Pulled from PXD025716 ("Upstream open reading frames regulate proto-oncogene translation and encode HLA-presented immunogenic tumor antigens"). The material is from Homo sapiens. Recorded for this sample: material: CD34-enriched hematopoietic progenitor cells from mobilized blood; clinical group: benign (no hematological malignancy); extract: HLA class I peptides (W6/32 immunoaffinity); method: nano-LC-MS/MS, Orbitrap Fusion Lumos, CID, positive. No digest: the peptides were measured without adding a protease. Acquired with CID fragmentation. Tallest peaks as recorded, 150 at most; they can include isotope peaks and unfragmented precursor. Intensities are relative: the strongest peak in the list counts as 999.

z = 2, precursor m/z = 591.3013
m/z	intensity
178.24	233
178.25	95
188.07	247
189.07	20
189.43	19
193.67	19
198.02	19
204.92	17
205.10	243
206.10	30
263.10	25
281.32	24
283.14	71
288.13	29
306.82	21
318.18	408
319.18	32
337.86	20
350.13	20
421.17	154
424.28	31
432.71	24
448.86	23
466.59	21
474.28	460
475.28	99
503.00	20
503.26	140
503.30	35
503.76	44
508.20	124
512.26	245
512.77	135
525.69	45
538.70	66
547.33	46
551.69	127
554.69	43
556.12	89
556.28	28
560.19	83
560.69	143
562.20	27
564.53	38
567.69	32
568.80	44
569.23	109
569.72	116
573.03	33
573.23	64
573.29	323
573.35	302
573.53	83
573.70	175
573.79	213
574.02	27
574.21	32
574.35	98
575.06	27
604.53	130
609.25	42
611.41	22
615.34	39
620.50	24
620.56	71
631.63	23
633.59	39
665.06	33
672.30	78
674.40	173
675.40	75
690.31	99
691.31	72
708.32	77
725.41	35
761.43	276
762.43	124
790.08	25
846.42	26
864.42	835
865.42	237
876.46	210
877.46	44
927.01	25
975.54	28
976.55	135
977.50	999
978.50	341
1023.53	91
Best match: ASFDSTVRLW, 0.99
Calculated mass: 1180.5877 Da; Share of listed intensity explained: 62%; Backbone bonds with an ion: 8 of 9; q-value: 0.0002; Measured neutral mass: 1180.588 Da; Residues whose order the peaks leave open: A1-S2
Peak identities:
| m/z | ion |
|---|---|
| 205.10 | y1 |
| 206.10 | y1 isotope |
| 263.10 | internal-FD |
| 288.13 | b3-H2O |
| 318.18 | y2 |
| 319.18 | y2 isotope |
| 350.13 | internal-SFD |
| 421.17 | b4 |
| 432.71 | b8++ |
| 474.28 | y3 |
| 475.28 | y3 isotope |
| 503.26 | y8-H2O++ |
| 503.76 | y8-H2O++ isotope |
| 508.20 | b5 |
| 512.26 | y8++ |
| 512.77 | y8++ isotope |
| 573.35 | y4 |
| 609.25 | b6 |
| 674.40 | y5 |
| 675.40 | y5 isotope |
| 690.31 | b7-H2O |
| 691.31 | b7-H2O isotope |
| 708.32 | b7 |
| 761.43 | y6 |
| 762.43 | y6 isotope |
| 846.42 | b8-H2O |
| 864.42 | b8 |
| 865.42 | b8 isotope |
| 876.46 | y7 |
| 877.46 | y7 isotope |
| 977.50 | b9 |
| 978.50 | b9 isotope |
| 1023.53 | y8 |